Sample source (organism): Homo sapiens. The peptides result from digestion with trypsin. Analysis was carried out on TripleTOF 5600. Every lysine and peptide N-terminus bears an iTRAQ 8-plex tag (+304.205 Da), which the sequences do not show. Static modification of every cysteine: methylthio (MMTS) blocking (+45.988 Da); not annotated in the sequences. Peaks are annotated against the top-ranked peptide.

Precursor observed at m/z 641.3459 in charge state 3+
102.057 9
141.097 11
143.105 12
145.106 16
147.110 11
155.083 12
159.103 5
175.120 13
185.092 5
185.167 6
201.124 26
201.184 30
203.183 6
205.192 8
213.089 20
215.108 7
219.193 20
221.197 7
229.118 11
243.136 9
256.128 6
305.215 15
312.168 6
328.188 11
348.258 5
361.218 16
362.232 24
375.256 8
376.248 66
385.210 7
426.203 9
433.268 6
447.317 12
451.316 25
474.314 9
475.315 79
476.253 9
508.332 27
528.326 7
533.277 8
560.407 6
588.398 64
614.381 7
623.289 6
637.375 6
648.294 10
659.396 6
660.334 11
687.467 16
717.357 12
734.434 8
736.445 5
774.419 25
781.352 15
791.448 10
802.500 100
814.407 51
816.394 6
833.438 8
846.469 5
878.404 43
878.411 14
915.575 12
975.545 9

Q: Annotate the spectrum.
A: 175.120 [y1]; 361.218 [y3]; 476.253 [y4]; 623.289 [y5]; 781.352 [y7]; 878.404 [y8]; 376.248 [b1]; 475.315 [b2]; 588.398 [b3]; 687.467 [b4]; 802.500 [b5]; 915.575 [b6]; 660.334 [y6-CH4SO]; 814.407 [y8-CH4SO]; 348.258 [a1]; 447.317 [a2]; 560.407 [a3]; 201.124 [internal DL-CO]; 229.118 [internal DL]; 256.128 [internal PGT]; 328.188 [internal LVD]; 305.215 [cleaved tag]

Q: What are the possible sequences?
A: {"AVLVDLEPGTM[+15.9949]DSVR": 0.99}